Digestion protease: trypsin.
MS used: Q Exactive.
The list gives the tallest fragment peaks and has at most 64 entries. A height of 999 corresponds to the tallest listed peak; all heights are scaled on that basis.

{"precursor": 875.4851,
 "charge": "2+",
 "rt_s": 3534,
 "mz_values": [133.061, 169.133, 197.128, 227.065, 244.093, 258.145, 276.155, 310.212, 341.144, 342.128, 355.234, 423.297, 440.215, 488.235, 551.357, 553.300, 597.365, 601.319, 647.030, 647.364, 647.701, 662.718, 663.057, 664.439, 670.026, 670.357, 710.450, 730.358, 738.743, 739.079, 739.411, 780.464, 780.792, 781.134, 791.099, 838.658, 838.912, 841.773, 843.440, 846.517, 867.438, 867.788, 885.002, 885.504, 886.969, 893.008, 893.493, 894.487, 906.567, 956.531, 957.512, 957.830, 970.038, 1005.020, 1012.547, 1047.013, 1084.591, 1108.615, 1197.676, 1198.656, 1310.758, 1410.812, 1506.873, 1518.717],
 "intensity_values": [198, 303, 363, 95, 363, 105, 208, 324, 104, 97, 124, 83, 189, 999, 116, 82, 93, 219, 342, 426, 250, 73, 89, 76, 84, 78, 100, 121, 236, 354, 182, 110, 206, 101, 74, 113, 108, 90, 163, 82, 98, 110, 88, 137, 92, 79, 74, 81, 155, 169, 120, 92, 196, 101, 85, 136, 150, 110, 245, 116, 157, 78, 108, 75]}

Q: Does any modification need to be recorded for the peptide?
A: No, there is none to report.

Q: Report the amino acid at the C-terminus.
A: Lysine, i.e. K.

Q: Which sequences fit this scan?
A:
1. DQPVILQLLEIPDEK (secure)

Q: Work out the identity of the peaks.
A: 276.155 y2, 488.235 y4, 601.319 y5, 730.358 y6, 843.440 y7, 956.531 y8, 1084.591 y9, 1197.676 y10, 1310.758 y11, 1506.873 y13, 244.093 b2, 341.144 b3, 440.215 b4, 553.300 b5, 258.145 y2-H2O, 647.364 y11-NH3++, 227.065 b2-NH3, 310.212 int(PVI), 342.128 int(PDE), 355.234 int(ILQ), 423.297 int(PVIL), 551.357 int(PVILQ), 664.439 int(PVILQL)

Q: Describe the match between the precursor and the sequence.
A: Expected m/z 875.4853; deviation -0.2 ppm.